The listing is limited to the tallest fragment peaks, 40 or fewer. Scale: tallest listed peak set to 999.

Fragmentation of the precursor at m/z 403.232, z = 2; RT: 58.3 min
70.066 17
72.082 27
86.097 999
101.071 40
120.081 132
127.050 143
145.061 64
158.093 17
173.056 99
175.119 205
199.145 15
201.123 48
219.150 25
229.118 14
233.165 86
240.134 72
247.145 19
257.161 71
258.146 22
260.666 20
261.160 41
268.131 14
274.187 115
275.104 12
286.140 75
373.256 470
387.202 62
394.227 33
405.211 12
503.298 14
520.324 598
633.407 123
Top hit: GDLFVVR
How sure: firm
Other candidates: none close
Mods: none; Formula: C37H60N10O10; Cleavages seen: 5 of 6; Observed mass: 804.449 Da; Residues the ladder does not order: G1-D2
Interpreted peaks:
72.08  immonium V
86.10  immonium L/I
120.08  immonium F
145.06  a2
158.09  y1-17
173.06  b2
175.12  y1
199.15  int. VV
201.12  int. DL-28
219.15  int. FV-28
229.12  int. DL
233.17  int. LF-28
247.15  int. FV
257.16  y2-17
258.15  a3
260.67  y4^2
261.16  int. LF
268.13  b3-18
274.19  y2
286.14  b3
373.26  y3
394.23  p-18^2
503.30  y4-17
520.32  y4
633.41  y5

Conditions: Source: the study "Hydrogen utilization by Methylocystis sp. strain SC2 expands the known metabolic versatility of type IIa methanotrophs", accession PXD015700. The origin of the sample is Methylocystis hydrogenophila. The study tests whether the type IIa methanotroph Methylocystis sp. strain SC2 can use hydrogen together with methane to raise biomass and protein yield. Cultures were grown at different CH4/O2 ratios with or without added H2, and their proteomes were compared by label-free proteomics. Sample details: strain: SC2; material: cells. Cleaved with trypsin. Data were collected on Q Exactive.